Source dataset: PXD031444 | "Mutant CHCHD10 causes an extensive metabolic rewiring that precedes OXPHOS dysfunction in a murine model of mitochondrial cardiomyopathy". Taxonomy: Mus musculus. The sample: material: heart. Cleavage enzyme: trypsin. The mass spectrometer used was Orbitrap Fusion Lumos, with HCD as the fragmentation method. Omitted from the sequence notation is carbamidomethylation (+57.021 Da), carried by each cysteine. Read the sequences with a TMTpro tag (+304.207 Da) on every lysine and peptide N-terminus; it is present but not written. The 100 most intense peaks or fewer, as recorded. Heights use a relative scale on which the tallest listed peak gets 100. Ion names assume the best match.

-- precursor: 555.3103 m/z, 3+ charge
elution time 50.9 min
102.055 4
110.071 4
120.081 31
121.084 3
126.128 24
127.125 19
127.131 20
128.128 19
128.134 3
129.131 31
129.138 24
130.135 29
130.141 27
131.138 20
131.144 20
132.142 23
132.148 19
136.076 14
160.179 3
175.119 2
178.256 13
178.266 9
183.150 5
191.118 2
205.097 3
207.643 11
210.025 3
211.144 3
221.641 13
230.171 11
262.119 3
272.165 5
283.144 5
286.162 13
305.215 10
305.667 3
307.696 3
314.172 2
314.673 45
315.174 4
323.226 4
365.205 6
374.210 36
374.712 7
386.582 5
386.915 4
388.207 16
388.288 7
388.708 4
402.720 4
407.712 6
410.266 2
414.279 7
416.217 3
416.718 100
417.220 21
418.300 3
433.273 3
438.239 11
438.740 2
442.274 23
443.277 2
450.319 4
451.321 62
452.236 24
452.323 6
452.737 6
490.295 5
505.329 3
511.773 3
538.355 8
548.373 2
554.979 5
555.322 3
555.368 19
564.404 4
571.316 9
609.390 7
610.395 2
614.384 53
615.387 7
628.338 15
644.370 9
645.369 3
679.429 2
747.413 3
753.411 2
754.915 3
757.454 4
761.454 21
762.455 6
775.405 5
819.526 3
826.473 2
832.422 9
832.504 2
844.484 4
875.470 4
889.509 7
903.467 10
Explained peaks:
y1 +K 451.321
y2 +Y 614.384
y2++ 307.696
y3 +F 761.454
y5 +GA 889.509
y7+++ +GF 365.205
b1 +H 442.274
b1++ 221.641
b2 +E 571.316
b2++ 286.162
b3 +G 628.338
b3++ 314.673
b4 +F 775.405
b4++ 388.207
b5 +G 832.422
b5++ 416.718
b6 +A 903.467
b6++ 452.236
b3-H2O++ 305.667
b5-H2O++ 407.712
a1 414.279
a4 747.413
a6 875.470
int(GF) 205.097
int(GFG) 262.119
E immonium 102.055
H immonium 110.071
F immonium 120.081
Y immonium 136.076
cleaved tag 305.215
reporter ion 126.128
reporter ion 127.125
reporter ion 127.131
reporter ion 128.128
reporter ion 128.134
reporter ion 129.131
reporter ion 129.138
reporter ion 130.135
reporter ion 130.141
reporter ion 131.138
reporter ion 131.144
reporter ion 132.142
reporter ion 132.148
F immonium isotope 121.084
b3++ isotope 315.174
b4++ isotope 388.708
b5++ isotope 417.220
b1 isotope 443.277
y1 isotope 452.323
b6++ isotope 452.737
y2 isotope 615.387
y3 isotope 762.455
Candidate peptides:
  HEGFGAFYK (secure)
Modifications: only the fixed ones | Molecular formula: C67[13C]14H116N14[15N]4O19 | Calculated mass: 1662.9015 Da | Precursor mass error: +4.5 ppm | Explained intensity: 76% | Backbone bonds with an ion: 8 of 8 | Protein match: Mitochondrial adenyl nucleotide antiporter SLC25A24 (Slc25a24, Q8BMD8) | Position in protein: 335-343 | Stretches of unproven order: none